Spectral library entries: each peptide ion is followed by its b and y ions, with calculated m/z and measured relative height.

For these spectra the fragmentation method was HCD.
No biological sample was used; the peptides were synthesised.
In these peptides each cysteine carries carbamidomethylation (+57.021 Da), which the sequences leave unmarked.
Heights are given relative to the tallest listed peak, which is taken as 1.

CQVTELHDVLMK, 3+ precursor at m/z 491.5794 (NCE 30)
x=147.113 int=0.820 annotation=y1
x=278.153 int=0.330 annotation=y2
x=289.096 int=0.660 annotation=b2
x=371.699 int=0.370 annotation=y6++
x=388.165 int=0.200 annotation=b3
x=391.237 int=0.180 annotation=y3
x=428.241 int=0.490 annotation=y7++
x=490.306 int=0.190 annotation=y4
x=492.216 int=0.260 annotation=b8++
x=492.763 int=0.090 annotation=y8++
x=541.750 int=0.290 annotation=b9++
x=543.287 int=1.000 annotation=y9++
x=592.821 int=0.780 annotation=y10++
x=605.333 int=0.370 annotation=y5
x=618.255 int=0.050 annotation=b5
x=742.392 int=0.540 annotation=y6
x=855.476 int=0.210 annotation=y7
x=984.518 int=0.140 annotation=y8
x=1085.566 int=0.120 annotation=y9

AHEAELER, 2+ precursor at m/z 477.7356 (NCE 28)
x=175.119 int=0.100 annotation=y1
x=209.103 int=0.750 annotation=b2
x=338.146 int=0.210 annotation=b3
x=409.183 int=0.030 annotation=b4
x=417.246 int=0.050 annotation=y3
x=442.217 int=0.650 annotation=y7++
x=538.226 int=0.020 annotation=b5
x=546.288 int=0.070 annotation=y4
x=617.325 int=0.360 annotation=y5
x=651.310 int=0.020 annotation=b6
x=746.368 int=1.000 annotation=y6

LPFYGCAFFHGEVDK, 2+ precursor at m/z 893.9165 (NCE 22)
x=147.113 int=0.050 annotation=y1
x=211.144 int=0.110 annotation=b2
x=262.140 int=0.110 annotation=y2
x=358.213 int=0.150 annotation=b3
x=361.208 int=0.120 annotation=y3
x=521.276 int=0.100 annotation=b4
x=547.272 int=0.150 annotation=y5
x=684.331 int=0.130 annotation=y6
x=715.314 int=0.190 annotation=y12++
x=738.328 int=0.030 annotation=b6
x=763.350 int=0.130 annotation=b13++
x=788.848 int=0.500 annotation=y13++
x=809.365 int=0.050 annotation=b7
x=820.864 int=0.350 annotation=b14++
x=831.400 int=0.130 annotation=y7
x=837.375 int=1.000 annotation=y14++
x=978.468 int=0.130 annotation=y8
x=1049.505 int=0.130 annotation=y9
x=1103.502 int=0.100 annotation=b9
x=1209.536 int=0.050 annotation=y10
x=1240.561 int=0.100 annotation=b10
x=1266.557 int=0.330 annotation=y11
x=1297.582 int=0.030 annotation=b11
x=1426.625 int=0.050 annotation=b12
x=1429.620 int=0.210 annotation=y12
x=1525.693 int=0.040 annotation=b13
x=1576.689 int=0.130 annotation=y13
x=1640.720 int=0.030 annotation=b14

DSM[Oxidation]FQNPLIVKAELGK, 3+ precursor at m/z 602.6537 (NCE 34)
x=147.113 int=0.220 annotation=y1
x=203.066 int=0.160 annotation=b2
x=204.134 int=0.320 annotation=y2
x=317.218 int=0.310 annotation=y3
x=323.200 int=0.050 annotation=y6++
x=350.102 int=0.500 annotation=b3
x=372.734 int=0.110 annotation=y7++
x=429.276 int=0.080 annotation=y8++
x=446.261 int=0.120 annotation=y4
x=485.818 int=0.090 annotation=y9++
x=497.170 int=0.050 annotation=b4
x=517.298 int=0.540 annotation=y5
x=534.345 int=0.630 annotation=y10++
x=591.366 int=0.470 annotation=y11++
x=625.229 int=0.020 annotation=b5
x=645.393 int=0.600 annotation=y6
x=655.396 int=0.200 annotation=y12++
x=728.930 int=0.360 annotation=y13++
x=739.272 int=0.130 annotation=b6
x=744.461 int=1.000 annotation=y7
x=836.324 int=0.040 annotation=b7
x=845.963 int=0.020 annotation=y15++
x=857.545 int=0.850 annotation=y8
x=949.408 int=0.030 annotation=b8
x=970.630 int=0.150 annotation=y9
x=1067.682 int=0.650 annotation=y10
x=1181.725 int=0.220 annotation=y11

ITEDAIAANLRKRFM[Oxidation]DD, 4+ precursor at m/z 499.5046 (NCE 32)
x=134.045 int=0.030 annotation=y1
x=215.139 int=0.070 annotation=b2
x=451.563 int=0.040 annotation=y11+++
x=459.209 int=0.060 annotation=b4
x=530.246 int=0.090 annotation=b5
x=548.782 int=0.010 annotation=y8++
x=605.803 int=0.050 annotation=y9++
x=641.322 int=0.250 annotation=y10++
x=676.841 int=1.000 annotation=y11++
x=733.383 int=0.160 annotation=y12++
x=768.901 int=0.190 annotation=y13++
x=826.415 int=0.360 annotation=y14++
x=890.936 int=0.040 annotation=y15++

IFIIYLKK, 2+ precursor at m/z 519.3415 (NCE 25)
x=147.113 int=0.080 annotation=y1
x=261.160 int=0.790 annotation=b2
x=275.208 int=0.050 annotation=y2
x=374.244 int=0.170 annotation=b3
x=388.292 int=0.040 annotation=y3
x=389.265 int=0.130 annotation=y6++
x=462.799 int=0.240 annotation=y7++
x=487.328 int=0.030 annotation=b4
x=551.355 int=0.210 annotation=y4
x=650.391 int=0.050 annotation=b5
x=664.439 int=0.410 annotation=y5
x=763.475 int=0.030 annotation=b6
x=777.523 int=1.000 annotation=y6
x=924.592 int=0.280 annotation=y7

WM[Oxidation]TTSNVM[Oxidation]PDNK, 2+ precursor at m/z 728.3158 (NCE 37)
x=147.113 int=0.070 annotation=y1
x=261.156 int=0.490 annotation=y2
x=334.122 int=0.180 annotation=b2
x=376.183 int=0.120 annotation=y3
x=435.170 int=0.030 annotation=b3
x=473.235 int=1.000 annotation=y4
x=620.271 int=0.130 annotation=y5
x=719.339 int=0.020 annotation=y6
x=833.382 int=0.030 annotation=y7
x=920.414 int=0.060 annotation=y8
x=1021.462 int=0.040 annotation=y9
x=1122.510 int=0.050 annotation=y10